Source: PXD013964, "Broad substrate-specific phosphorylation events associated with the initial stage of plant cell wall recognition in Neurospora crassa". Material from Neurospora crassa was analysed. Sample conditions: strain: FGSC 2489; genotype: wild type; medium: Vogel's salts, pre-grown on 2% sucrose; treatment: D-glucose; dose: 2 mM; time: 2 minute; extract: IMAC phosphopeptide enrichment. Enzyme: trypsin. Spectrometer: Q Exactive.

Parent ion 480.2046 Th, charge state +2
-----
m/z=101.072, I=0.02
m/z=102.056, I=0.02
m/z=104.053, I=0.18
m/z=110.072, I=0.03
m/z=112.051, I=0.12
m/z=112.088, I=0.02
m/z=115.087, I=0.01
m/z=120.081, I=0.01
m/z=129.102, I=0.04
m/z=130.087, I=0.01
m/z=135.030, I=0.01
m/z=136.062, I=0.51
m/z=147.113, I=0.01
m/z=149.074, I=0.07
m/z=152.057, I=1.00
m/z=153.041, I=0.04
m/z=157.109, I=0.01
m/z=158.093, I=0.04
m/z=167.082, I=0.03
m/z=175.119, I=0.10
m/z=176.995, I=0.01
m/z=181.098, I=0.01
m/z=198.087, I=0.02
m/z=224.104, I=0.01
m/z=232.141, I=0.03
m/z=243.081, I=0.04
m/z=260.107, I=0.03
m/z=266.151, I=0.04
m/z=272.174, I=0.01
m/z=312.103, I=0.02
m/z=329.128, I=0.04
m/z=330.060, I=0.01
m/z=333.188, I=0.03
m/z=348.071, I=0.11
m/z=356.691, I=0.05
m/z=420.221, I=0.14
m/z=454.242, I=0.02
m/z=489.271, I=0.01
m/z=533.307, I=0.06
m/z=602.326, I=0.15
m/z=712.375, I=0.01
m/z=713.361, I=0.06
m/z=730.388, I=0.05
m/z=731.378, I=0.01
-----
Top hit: MQS[+79.9663]ISTGR
ID confidence: confident, 99%
Monoisotopic mass: 958.3943 Da
Protein: Zinc binuclear cluster-type protein (col-27, Q7S8Q2)
Taxon: Neurospora crassa
Measured neutral mass: 958.395 Da
Matched peaks: 104.053 is immonium M, 602.326 is y(6)-H3PO4, 420.221 is y(4), 175.119 is y(1), 533.307 is y(5), 730.388 is y(7)-H3PO4, 329.128 is b(3)-H3PO4, 243.081 is b(2)-NH3, 158.093 is y(1)-NH3, 260.107 is b(2), 232.141 is y(2), 333.188 is y(3), 112.088 is immonium R-NH3, 101.072 is immonium Q, 157.109 is y(1)-H2O